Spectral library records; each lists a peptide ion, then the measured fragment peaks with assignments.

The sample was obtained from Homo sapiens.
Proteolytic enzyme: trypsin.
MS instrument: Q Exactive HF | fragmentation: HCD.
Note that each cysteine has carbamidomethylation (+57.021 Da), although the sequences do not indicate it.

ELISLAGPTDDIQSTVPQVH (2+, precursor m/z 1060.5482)
- 120.0807:55
- 129.1022:112
- 130.0862:64
- 136.0757:73
- 147.1126:112
- 156.0765:198 y(1)
- 173.1288:47 internal-IS-CO
- 175.1188:83
- 183.1128:53 internal-IS-H2O
- 201.0866:61
- 201.1230:153 internal-IS
- 215.1387:199 a(2)
- 225.1233:63 b(2)-H2O
- 226.1182:128 internal-PQ
- 229.1553:50
- 240.0981:63
- 243.1335:400 b(2)
- 255.1449:154 y(2)
- 260.1965:104
- 296.1963:102
- 311.1348:79
- 312.1552:85
- 314.1717:59
- 325.1869:191 internal-VPQ
- 330.1659:60
- 356.2176:120 b(3)
- 375.2223:77
- 383.1902:91
- 397.2442:50
- 401.2025:50
- 407.2283:150
- 425.2385:336 b(4)-H2O
- 429.1619:46 internal-PTDD
- 443.2498:147 b(4)
- 458.2018:103
- 480.2556:1000 y(4)
- 496.2768:112
- 514.2880:99
- 538.3222:87 b(5)-H2O
- 571.2905:62
- 579.3235:111 y(5)
- 670.2996:84 internal-PTDDIQ
- 727.3248:56
- 767.4046:96 y(7)
- 878.4366:76 y(8)-NH3
- 895.4667:90 y(8)
- 925.9866:49
- 957.4491:51
- 968.4471:49
- 978.4584:47
- 996.4591:91
- 1008.5455:62 y(9)
- 1014.4761:76
- 1067.4979:64
- 1075.5544:75
- 1085.5063:46
- 1238.6069:49 y(11)
- 1339.6571:47 y(12)
- 1432.7196:51
- 1433.7168:64
- 1436.6990:182 y(13)
- 1493.7234:423 y(14)
- 1564.7609:201 y(15)
- 1764.8668:49 y(17)
Match probability: 99%